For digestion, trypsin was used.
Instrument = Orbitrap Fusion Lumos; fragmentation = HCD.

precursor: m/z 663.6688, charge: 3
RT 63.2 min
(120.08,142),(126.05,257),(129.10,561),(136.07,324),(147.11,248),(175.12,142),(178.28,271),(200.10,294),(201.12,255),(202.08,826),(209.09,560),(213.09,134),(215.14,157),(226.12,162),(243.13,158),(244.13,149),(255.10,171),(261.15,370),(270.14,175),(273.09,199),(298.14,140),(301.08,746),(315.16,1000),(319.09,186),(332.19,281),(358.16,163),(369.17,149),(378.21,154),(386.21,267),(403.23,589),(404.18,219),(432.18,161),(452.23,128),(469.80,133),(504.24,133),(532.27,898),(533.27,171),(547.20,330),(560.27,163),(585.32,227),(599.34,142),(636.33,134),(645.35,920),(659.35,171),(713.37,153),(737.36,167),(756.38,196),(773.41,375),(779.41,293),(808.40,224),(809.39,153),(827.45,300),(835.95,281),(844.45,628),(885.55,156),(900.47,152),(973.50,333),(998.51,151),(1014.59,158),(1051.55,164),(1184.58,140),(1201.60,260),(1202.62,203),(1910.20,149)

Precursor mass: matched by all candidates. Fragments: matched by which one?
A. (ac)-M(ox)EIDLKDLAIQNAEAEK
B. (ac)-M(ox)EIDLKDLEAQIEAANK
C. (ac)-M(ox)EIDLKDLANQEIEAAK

B, that is, (ac)-M(ox)EIDLKDLEAQIEAANK. b and y ions matched to peaks: 9 for A, 16 for B and 9 for C.

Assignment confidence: probable, 90%
Annotation: y3-NH3 at 315.16, y6 at 645.35, y5 at 532.27, b2-H2O at 301.08, y8 at 844.45, y4 at 403.23, y1-H2O at 129.10, y7 at 773.41, y2 at 261.15, y9 at 973.50, b4 at 547.20, y15-NH3 2+ at 827.45, int. AQ at 200.10, y14 2+ at 779.41, y3 at 332.19, y15 2+ at 835.95, y4-NH3 at 386.21, y11 at 1201.60, y1 at 147.11, a3 at 404.18, y7-NH3 at 756.38, b2 at 319.09, b2-CH4SO at 255.10, int. EID at 358.16, b3 at 432.18, int. EI at 243.13, int. EI-CO at 215.14, y7-H2O 2+ at 378.21, y16 2+ at 900.47, y2-NH3 at 244.13, y11-NH3 at 1184.58